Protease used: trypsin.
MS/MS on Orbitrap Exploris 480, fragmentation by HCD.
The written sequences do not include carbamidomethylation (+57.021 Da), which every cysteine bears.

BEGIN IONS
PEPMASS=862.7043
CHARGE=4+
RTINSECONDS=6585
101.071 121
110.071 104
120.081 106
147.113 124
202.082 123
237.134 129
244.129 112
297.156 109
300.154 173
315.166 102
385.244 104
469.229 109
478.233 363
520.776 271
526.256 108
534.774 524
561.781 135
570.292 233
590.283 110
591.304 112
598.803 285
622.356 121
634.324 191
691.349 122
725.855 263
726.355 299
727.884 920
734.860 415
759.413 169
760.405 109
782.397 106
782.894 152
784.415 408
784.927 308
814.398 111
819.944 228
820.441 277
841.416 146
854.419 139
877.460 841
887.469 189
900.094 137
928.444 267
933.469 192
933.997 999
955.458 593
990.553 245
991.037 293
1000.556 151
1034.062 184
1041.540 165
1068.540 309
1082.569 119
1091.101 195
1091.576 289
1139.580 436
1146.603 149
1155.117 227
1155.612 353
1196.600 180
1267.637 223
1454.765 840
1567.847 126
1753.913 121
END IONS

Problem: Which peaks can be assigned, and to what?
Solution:
147.113,y1
622.356,y5
759.413,y6
887.469,y7
1000.556,y8
1454.765,y12
727.884,y12^2
1567.847,y13
819.944,y14^2
1753.913,y15
877.460,y15^2
933.997,y16^2
990.553,y17^2
1034.062,y18^2
1155.117,y21^2
841.416,b8
955.458,b9
478.233,b9^2
1068.540,b10
534.774,b10^2
1139.580,b11
570.292,b11^2
1196.600,b12
598.803,b12^2
1267.637,b13
634.324,b13^2
691.349,b14^2
734.860,b15^2
1082.569,y19-17^2
1146.603,y21-17^2
469.229,b9-18^2
526.256,b10-17^2
561.781,b11-17^2
725.855,b15-18^2
782.397,b16-18^2
782.894,b16-17^2
202.082,internal NS
297.156,internal NSL-18
300.154,internal LN(deam)A
315.166,internal NSL
101.071,imm. Q
110.071,imm. H
120.081,imm. F
726.355,b15-18^2 iso1
820.441,y14^2 iso1
1155.612,y21^2 iso1

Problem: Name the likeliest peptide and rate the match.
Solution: TNDRPSIGNLAGANSLLN(deam)ALPEEVIQHTFNLK
Confidence: 0.95

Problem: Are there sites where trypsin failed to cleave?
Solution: No missed sites.

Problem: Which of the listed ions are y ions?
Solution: y1, y5, y6, y7, y8, y12, y13, y14, y15, y16, y17, y18 and y21.

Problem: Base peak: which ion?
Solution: The m/z 933.997 peak is y16^2, meaning the last 16 residues (LNALPEEVIQHTFNLK), charge 2+.